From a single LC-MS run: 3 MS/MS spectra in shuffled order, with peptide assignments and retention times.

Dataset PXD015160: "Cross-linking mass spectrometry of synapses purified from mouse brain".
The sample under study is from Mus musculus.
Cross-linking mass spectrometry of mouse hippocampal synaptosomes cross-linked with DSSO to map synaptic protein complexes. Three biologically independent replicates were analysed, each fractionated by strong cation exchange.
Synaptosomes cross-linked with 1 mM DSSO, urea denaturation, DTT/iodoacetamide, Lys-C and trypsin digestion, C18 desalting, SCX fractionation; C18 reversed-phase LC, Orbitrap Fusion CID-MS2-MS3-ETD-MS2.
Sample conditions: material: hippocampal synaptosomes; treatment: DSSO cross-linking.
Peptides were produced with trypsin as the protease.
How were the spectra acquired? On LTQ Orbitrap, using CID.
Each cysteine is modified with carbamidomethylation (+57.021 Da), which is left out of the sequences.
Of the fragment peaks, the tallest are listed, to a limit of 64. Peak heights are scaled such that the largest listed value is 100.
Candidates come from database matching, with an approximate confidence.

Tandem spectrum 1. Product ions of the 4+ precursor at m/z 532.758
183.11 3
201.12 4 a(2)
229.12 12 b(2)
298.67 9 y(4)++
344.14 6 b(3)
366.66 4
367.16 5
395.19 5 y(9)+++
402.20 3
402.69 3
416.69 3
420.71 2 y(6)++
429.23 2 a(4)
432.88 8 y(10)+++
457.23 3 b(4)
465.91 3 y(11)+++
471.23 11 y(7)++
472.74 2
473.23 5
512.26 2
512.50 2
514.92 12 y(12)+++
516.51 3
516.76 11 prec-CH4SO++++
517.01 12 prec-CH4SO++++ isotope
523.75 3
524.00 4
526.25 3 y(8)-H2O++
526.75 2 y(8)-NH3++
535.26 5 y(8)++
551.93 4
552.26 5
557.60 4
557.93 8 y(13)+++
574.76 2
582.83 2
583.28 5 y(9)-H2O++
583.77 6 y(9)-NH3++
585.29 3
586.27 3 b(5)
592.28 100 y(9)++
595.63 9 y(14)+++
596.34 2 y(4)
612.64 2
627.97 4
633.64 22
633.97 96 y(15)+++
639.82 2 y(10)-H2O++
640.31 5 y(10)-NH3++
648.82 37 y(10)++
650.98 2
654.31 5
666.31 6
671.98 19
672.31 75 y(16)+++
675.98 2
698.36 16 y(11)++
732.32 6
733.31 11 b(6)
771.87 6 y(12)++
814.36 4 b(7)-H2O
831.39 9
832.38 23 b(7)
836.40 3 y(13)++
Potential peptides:
- IDDLQ[+0.9840]M[+15.9949]VLNQTEDHRQR: 0.98
tR = 84.6 min

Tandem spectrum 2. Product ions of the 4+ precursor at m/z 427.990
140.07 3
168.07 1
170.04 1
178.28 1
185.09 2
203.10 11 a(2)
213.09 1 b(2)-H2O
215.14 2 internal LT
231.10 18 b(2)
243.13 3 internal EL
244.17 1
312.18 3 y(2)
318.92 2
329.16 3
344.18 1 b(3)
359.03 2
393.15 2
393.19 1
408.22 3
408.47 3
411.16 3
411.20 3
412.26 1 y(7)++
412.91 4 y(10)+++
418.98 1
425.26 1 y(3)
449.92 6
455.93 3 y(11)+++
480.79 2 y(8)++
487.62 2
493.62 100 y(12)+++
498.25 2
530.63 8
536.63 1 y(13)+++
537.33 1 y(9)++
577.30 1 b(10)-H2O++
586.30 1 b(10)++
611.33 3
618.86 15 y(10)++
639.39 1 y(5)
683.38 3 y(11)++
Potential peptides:
- TELEYIHALTLLHR: 0.99
tR = 116.6 min

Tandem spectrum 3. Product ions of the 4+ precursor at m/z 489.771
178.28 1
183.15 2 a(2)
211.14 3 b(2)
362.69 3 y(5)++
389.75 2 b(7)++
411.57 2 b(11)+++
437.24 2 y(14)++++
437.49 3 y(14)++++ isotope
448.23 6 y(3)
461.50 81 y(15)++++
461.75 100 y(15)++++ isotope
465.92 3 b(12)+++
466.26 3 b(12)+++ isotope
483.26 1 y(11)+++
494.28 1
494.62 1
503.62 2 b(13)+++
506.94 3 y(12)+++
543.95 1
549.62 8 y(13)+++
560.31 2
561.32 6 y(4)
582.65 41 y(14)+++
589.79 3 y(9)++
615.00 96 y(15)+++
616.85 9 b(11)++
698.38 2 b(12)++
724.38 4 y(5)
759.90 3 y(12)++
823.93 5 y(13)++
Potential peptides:
- LPVQAIRPGYHYICLR: 0.99
tR = 91.5 min